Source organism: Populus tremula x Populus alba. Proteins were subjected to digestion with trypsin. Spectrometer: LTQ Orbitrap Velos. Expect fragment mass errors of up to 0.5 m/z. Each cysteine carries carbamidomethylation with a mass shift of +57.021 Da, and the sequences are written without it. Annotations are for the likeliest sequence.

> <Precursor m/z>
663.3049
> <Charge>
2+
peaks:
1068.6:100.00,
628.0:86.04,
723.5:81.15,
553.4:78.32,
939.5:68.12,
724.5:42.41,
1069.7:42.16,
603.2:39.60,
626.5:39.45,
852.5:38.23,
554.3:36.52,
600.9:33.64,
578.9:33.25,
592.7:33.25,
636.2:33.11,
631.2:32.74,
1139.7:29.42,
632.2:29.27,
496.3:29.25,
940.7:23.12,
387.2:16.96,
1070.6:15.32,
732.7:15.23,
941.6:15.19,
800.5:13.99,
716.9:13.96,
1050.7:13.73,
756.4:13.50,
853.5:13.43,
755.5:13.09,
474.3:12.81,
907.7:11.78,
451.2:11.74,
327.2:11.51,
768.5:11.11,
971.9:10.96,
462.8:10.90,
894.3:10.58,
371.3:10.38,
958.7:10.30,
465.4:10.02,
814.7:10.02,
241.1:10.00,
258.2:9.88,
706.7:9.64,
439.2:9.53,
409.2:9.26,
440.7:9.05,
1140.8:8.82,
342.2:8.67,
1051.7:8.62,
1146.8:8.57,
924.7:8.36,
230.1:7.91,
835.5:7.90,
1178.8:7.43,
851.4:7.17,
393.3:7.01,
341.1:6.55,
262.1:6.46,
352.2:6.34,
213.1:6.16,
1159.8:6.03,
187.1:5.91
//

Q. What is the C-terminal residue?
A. That is lysine (K).

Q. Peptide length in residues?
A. The peptide has 12 residues.

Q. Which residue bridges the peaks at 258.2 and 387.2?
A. gap=129.0; residue=glutamate (E); residue mass=129.0

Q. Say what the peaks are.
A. 262.1 = y2, 409.2 = y3, 496.3 = y4, 553.4 = y5, 723.5 = y7, 852.5 = y8, 939.5 = y9, 1068.6 = y10, 1139.7 = y11, 258.2 = b2, 387.2 = b3, 474.3 = b4, 603.2 = b5, 835.5 = y8-NH3, 755.5 = b7-H2O, 230.1 = a2, 554.3 = y5+i, 724.5 = y7+i, 853.5 = y8+i, 1069.7 = y10+i, 1140.8 = y11+i

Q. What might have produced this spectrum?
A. WAESEGIGSFDK
Confidence in the match: 99%

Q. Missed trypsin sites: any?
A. Zero.

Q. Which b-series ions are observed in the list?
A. b2, b3, b4 and b5.

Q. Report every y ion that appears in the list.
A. y2, y3, y4, y5, y7, y8, y9, y10 and y11.

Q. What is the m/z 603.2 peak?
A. The ion b5 accounts for m/z 603.2: the first 5 residues (WAESE), charge 1+.